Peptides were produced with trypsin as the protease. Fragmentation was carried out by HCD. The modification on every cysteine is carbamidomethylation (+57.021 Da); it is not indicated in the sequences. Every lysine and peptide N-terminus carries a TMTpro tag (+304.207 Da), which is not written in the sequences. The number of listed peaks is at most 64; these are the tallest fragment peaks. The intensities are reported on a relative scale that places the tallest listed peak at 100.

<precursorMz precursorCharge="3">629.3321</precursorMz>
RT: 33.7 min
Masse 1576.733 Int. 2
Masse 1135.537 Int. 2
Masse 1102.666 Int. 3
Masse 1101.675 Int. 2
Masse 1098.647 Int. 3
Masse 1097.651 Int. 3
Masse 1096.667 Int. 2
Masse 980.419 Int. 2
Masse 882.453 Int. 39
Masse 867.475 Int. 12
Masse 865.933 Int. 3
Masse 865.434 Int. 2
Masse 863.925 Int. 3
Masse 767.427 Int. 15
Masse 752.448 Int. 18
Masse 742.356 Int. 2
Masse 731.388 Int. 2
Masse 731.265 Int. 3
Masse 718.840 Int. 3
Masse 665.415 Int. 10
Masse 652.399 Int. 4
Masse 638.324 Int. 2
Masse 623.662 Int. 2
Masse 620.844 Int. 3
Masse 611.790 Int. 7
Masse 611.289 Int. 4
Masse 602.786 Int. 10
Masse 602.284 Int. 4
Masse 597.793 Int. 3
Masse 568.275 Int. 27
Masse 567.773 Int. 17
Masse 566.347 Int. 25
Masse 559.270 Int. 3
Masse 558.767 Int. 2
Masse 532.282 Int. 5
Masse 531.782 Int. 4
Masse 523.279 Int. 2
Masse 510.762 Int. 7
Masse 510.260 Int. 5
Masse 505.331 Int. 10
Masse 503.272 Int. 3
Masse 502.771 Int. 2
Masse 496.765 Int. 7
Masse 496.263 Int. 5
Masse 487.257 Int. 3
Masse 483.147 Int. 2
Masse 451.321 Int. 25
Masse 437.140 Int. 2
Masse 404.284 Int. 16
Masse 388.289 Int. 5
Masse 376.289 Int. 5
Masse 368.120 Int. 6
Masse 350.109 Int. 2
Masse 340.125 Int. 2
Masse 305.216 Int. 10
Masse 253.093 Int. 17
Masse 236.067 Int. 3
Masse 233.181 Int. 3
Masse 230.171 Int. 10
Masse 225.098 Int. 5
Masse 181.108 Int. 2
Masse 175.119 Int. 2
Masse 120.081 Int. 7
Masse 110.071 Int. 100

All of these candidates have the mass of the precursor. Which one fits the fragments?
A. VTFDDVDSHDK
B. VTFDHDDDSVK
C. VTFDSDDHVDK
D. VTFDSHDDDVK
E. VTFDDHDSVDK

VTFDDHDSVDK, option E. Matched b and y ions per candidate: 8 for A, 9 for B, 8 for C, 8 for D and 14 for E.

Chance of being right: 99%
Fragment annotation:
| m/z | ion |
|---|---|
| 110.071 | immonium H |
| 882.453 | b5 |
| 451.321 | y1 |
| 566.347 | y2 |
| 752.448 | y4 |
| 567.773 | b7^2 |
| 253.093 | DH internal |
| 404.284 | b1 |
| 767.427 | b4 |
| 867.475 | y5 |
| 305.216 | tag ion |
| 665.415 | y3 |
| 505.331 | b2 |
| 120.081 | immonium F |
| 368.120 | DDH internal |
| 225.098 | DH-28 internal |
| 376.289 | a1 |
| 510.260 | b6^2 |
| 611.289 | b8^2 |
| 602.284 | b8-18^2 |
| 652.399 | b3 |
| 503.272 | y6^2 13C |
| 340.125 | HDS internal |
| 502.771 | y6^2 |
| 483.147 | DDHD internal |
| 558.767 | b7-18^2 |
| 623.662 | precursor-17^3 |